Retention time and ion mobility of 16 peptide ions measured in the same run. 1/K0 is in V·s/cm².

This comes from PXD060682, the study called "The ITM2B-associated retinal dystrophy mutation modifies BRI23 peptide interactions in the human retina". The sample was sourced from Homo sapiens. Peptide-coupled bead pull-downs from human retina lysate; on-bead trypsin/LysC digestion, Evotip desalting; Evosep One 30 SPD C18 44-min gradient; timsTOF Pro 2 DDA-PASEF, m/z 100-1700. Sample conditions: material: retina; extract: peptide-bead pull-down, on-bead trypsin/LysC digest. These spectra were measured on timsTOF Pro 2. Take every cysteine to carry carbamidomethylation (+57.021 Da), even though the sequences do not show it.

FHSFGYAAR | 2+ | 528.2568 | 14.8 min | 0.851
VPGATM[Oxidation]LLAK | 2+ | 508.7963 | 20.3 min | 0.828
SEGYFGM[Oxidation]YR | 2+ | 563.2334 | 19.1 min | 0.880
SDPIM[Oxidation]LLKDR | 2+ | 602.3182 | 25.0 min | 0.927
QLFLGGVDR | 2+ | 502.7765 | 26.1 min | 0.843
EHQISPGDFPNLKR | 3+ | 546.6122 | 20.8 min | 0.838
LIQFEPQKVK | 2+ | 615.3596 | 19.8 min | 0.974
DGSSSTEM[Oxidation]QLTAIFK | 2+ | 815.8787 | 38.1 min | 1.049
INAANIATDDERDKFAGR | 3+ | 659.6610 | 17.5 min | 0.899
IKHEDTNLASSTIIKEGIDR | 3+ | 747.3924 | 20.8 min | 1.022
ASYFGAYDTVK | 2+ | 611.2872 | 24.5 min | 0.952
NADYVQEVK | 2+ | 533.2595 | 12.4 min | 0.869
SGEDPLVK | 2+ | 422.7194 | 11.2 min | 0.773
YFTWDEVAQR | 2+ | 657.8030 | 31.2 min | 0.940
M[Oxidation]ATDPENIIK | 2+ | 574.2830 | 17.6 min | 0.869
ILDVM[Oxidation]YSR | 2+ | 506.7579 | 18.3 min | 0.859